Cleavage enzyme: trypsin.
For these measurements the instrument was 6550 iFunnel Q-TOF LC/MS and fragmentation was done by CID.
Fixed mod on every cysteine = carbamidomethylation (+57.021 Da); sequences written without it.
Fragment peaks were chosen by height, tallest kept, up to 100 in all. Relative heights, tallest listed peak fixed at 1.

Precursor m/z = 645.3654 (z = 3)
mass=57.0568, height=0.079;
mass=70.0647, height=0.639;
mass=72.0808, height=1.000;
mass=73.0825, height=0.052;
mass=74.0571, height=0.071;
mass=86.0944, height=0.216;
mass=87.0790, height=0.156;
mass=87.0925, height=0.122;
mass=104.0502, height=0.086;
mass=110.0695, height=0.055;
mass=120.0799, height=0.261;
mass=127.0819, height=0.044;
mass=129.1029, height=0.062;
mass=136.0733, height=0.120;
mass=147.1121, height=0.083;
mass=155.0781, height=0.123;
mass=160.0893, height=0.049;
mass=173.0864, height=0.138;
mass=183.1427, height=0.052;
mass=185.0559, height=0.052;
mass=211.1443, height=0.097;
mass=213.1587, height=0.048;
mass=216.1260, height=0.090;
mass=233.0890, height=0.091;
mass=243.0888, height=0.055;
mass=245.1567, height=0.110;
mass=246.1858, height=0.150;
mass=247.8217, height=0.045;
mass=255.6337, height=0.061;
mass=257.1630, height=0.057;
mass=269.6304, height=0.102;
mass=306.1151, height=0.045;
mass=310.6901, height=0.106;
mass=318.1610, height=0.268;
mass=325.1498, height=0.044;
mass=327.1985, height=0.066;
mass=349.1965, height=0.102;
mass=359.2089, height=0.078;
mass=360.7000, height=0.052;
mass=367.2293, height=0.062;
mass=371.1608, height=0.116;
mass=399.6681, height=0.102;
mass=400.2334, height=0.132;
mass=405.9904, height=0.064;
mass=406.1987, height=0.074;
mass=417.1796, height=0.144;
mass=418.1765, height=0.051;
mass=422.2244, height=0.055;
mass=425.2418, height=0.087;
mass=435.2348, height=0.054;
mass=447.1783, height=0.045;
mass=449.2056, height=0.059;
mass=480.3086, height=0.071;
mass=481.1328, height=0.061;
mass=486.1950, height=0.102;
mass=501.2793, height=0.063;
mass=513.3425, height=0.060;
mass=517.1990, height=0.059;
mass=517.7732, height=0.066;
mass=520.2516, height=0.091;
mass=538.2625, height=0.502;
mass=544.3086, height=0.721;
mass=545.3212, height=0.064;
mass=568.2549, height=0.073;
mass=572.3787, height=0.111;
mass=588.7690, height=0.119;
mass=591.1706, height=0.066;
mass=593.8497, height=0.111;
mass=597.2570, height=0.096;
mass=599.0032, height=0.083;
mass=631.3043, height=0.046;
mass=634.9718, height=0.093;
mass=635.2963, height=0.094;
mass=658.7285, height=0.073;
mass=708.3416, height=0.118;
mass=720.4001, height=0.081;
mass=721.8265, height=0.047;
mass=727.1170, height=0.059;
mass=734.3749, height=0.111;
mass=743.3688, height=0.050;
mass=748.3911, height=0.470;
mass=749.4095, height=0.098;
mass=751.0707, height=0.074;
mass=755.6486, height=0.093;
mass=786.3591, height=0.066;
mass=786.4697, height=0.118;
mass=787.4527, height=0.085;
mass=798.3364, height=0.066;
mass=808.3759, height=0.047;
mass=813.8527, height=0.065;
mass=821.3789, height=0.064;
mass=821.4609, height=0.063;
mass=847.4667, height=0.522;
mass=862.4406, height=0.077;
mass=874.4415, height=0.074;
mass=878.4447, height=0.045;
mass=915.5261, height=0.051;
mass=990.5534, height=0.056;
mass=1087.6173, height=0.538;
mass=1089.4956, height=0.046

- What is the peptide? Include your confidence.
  {"HADTLPIVPGFDVAGVVVK": "confident, 99%"}

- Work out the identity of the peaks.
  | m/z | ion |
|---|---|
| 70.0647 | Imm-P |
| 72.0808 | Imm-V |
| 86.0944 | Imm-L/I |
| 110.0695 | Imm-H |
| 120.0799 | Imm-F |
| 129.1029 | y1-H2O |
| 147.1121 | y1 |
| 211.1443 | LP internal |
| 213.1587 | IV internal |
| 246.1858 | y2 |
| 269.6304 | b5^2 |
| 306.1151 | b3-H2O |
| 318.1610 | b6^2 |
| 417.1796 | PGFD internal |
| 501.2793 | b10^2 |
| 520.2516 | b5-H2O |
| 538.2625 | b5 |
| 544.3086 | y11^2 |
| 572.3787 | y6 |
| 593.8497 | y12^2 |
| 720.4001 | a7 |
| 748.3911 | b7 |
| 786.4697 | y8 |
| 847.4667 | b8 |
| 915.5261 | y9-H2O |
| 990.5534 | y10 |
| 1087.6173 | y11 |

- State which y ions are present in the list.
  y1, y2, y6, y8, y10, y11 and y12.

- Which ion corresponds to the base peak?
  m/z 72.0808, ion Imm-V, the immonium ion of valine.